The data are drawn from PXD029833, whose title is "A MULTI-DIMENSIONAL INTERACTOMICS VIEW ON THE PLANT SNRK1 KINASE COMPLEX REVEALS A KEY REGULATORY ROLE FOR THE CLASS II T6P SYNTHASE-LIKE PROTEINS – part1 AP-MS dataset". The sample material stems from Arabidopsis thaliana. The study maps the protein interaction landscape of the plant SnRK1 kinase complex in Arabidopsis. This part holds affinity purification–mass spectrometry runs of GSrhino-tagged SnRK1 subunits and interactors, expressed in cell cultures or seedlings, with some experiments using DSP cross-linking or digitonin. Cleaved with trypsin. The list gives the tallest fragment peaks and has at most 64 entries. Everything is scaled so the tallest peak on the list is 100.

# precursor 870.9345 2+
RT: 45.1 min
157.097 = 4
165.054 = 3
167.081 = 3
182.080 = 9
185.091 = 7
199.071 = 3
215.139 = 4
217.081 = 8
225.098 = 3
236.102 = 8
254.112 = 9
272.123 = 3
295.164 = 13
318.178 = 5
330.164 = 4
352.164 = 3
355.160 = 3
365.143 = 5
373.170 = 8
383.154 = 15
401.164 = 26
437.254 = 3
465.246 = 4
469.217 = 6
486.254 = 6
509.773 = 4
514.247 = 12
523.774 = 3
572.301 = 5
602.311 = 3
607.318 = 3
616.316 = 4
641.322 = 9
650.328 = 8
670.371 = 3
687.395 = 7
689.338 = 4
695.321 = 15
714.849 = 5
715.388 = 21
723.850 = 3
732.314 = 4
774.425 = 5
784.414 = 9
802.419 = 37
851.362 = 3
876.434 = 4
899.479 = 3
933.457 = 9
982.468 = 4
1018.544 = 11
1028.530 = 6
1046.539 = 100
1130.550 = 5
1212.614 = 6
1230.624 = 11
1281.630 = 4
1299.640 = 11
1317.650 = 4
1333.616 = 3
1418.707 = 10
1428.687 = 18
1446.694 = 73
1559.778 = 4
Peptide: LGFFLHSPFPSSEIY (99%)
Monoisotopic mass: 1739.8559 Da
Mass error: -0.8 ppm
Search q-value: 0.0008
Cleavage: one end was not made by the enzyme
Residues the ladder does not order: L1-F3, L5-H6
Peak assignments: {"157.097": "int(SP-CO)", "167.081": "int(SP-H2O)", "182.080": "y(1)", "185.091": "int(SP)", "199.071": "int(SE-H2O)", "217.081": "int(SE)", "225.098": "int(HS)", "254.112": "int(PSS-H2O)", "272.123": "int(PSS)", "295.164": "y(2)", "318.178": "b(3)", "330.164": "int(SEI)", "352.164": "int(GFF)", "401.164": "int(PSSE)", "437.254": "a(4)", "465.246": "b(4)", "469.217": "int(HSPF)", "514.247": "int(PSSEI)", "523.774": "b(9)++", "572.301": "b(10)++", "650.328": "b(12)-H2O++", "687.395": "a(6)", "695.321": "y(6)", "714.849": "b(13)-H2O++", "715.388": "b(6)", "723.850": "b(13)++", "774.425": "a(7)", "784.414": "b(7)-H2O", "802.419": "b(7)", "899.479": "b(8)", "1018.544": "a(9)", "1028.530": "b(9)-H2O", "1046.539": "b(9)", "1212.614": "b(11)-H2O", "1230.624": "b(11)", "1299.640": "b(12)-H2O", "1317.650": "b(12)", "1418.707": "a(13)", "1428.687": "b(13)-H2O", "1446.694": "b(13)", "1559.778": "b(14)"}